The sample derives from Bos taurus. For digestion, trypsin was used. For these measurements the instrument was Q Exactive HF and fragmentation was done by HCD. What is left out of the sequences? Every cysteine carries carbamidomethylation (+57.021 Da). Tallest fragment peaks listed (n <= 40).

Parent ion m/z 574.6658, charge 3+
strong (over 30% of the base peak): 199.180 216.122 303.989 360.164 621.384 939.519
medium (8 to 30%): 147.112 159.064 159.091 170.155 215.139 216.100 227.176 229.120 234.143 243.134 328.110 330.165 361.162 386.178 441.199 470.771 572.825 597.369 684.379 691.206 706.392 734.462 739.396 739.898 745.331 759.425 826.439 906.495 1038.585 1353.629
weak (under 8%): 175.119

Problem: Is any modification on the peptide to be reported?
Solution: No modifications to list.

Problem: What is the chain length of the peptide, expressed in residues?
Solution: 15 residues long.

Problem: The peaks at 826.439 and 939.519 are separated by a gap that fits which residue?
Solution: Gap: 113.080 | Match: leucine or isoleucine (L/I) | Residue mass: 113.084

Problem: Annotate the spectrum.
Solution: y1 +K 147.112 | y2 +S 234.143 | y5 +LHL 597.369 | y7 +ND 826.439 | y8 +L 939.519 | y9 +V 1038.585 | b2 +LI 227.176 | b6 684.379 | y13-H2O²⁺ 739.396 | y13-NH3²⁺ 739.898 | a2 199.180 | internal-SEL 330.165

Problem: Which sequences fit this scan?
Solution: LIQSELVLNDLHLSK
Match probability: 99%

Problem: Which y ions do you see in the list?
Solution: y1, y2, y5, y7, y8 and y9.

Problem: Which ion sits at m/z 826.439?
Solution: You are looking at y7 at m/z 826.439, which corresponds to the last 7 residues (NDLHLSK), charge 1+.

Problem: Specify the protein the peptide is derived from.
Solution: Thyroid hormone receptor interactor 11 (TRIP11, A0A3Q1MQ84), residues 563 to 577.

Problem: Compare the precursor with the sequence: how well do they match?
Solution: Theory gives m/z 574.6647; the error is then +1.9 ppm.